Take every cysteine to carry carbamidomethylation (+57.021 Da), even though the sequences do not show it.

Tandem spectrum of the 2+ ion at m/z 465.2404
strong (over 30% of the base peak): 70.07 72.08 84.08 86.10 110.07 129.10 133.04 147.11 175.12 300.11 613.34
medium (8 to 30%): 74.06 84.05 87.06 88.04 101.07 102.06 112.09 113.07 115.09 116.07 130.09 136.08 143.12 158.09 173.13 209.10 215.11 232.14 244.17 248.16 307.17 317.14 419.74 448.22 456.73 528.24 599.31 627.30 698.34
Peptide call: CRPNVAGR 99%
PTMs: only the fixed ones
Formula: C36H64N16O11S
Calculated mass: 928.4661 Da
Mass error: +0.1 ppm
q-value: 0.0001
Source protein: Laminin subunit alpha-5 (Lama5, Q61001)
Neutral mass: 928.466 Da
Order not shown by the fragments: C1-R2, P3-N4
Identified fragments: 70.07 imm P | 72.08 imm V | 87.06 imm N | 112.09 imm R-NH3 | 133.04 a1 | 158.09 y1-NH3 | 175.12 y1 | 215.11 y2-NH3 | 232.14 y2 | 300.11 b2-NH3 | 307.17 y6++ | 317.14 b2 | 528.24 b4 | 613.34 y6 | 627.30 b5 | 698.34 b6

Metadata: The sample comes from Mus musculus. Sample details: strain: GAN-KP gastric cancer cells; material: extracellular vesicles from conditioned medium. Proteolysis: trypsin. Data were collected on Q Exactive.